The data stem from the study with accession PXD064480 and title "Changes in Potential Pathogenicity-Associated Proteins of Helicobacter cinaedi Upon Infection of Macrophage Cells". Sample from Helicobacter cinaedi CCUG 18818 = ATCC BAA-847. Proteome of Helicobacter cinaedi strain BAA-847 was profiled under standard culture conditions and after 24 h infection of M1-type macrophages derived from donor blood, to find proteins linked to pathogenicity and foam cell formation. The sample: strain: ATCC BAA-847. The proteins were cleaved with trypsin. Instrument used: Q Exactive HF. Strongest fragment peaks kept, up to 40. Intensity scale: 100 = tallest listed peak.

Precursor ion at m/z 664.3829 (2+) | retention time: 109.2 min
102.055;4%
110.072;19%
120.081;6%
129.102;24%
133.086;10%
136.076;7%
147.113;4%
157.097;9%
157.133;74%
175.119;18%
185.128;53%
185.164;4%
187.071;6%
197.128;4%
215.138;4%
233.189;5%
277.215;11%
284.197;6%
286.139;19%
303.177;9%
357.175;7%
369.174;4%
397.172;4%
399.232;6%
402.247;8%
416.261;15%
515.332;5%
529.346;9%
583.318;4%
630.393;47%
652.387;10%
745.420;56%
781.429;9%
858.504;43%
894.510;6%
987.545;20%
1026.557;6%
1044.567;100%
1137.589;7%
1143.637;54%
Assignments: {"175.119": "y1 +R", "303.177": "y2 +Q", "416.261": "y3 +L", "529.346": "y4 +I", "630.393": "y5 +T", "745.420": "y6 +D", "858.504": "y7 +I", "987.545": "y8 +E", "1044.567": "y9 +G", "1143.637": "y10 +V", "185.128": "b2 +AI", "284.197": "b3 +V", "399.232": "y3-NH3", "1026.557": "y9-H2O", "157.133": "a2", "129.102": "internal VG-CO", "157.097": "internal VG", "187.071": "internal GE", "197.128": "internal TI-H2O", "215.138": "internal TI", "286.139": "internal VGE", "102.055": "E immonium"}
ID: AIVGEIDTILQR (prob. 99%)
Elemental formula: C58H102N16O19
Monoisotopic mass: 1326.7507 Da
Precursor mass error: +0.4 ppm
Explained intensity: 82%
Bonds covered: 10 of 11
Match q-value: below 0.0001
Order not shown by the fragments: A1-I2
Another precursor seems to contribute: KFYATELNELEHIINR [z=3] - y3 402.247, y4 515.332, y5 652.387, y6 781.429, y7 894.510